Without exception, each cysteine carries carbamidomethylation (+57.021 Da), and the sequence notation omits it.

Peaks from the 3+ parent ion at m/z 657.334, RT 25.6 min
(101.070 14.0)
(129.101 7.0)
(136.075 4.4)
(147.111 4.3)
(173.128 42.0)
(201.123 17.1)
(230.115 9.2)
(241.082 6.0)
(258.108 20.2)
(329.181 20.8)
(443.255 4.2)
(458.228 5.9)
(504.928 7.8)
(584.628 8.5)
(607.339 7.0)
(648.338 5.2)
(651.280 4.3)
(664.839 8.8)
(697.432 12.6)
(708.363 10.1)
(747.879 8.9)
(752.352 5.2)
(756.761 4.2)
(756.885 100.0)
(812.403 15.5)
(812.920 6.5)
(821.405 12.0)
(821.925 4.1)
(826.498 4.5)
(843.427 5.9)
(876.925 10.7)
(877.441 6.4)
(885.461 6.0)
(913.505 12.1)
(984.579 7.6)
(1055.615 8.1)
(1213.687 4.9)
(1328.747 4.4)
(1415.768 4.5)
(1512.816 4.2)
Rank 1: SIQEPSN(deam)GTAASEPRPLSK
Match confidence: very high
Also possible: -
Mods: deamidation on N7
Molecular formula: C82H136N24O32
Calculated monoisotopic mass: 1968.9752 Da
Explained intensity: 74%
Source protein: Uncharacterized protein C1orf198 (C1orf198, Q9H425)
Location: 139-157
Species: Homo sapiens
Observed mass: 1968.980 Da
Order not fixed by the main ion series: S1-I2, G8-A11, S12-E13, P14-S18
Labelled peaks: 147.111 y1; 697.432 y6; 913.505 y8; 607.339 y12^2; 664.839 y13^2; 708.363 y14^2; 756.885 y15^2; 821.405 y16^2; 201.123 b2; 329.181 b3; 458.228 b4; 129.101 y1-18; 747.879 y15-18^2; 812.403 y16-18^2; 876.925 y17-17^2; 173.128 a2; 230.115 internal-GTA; 258.108 internal-QE; 101.070 immonium Q

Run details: The specimen is from Homo sapiens. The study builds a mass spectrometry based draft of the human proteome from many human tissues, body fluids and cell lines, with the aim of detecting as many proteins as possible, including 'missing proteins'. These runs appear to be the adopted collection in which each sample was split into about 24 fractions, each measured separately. The fragments were produced by HCD.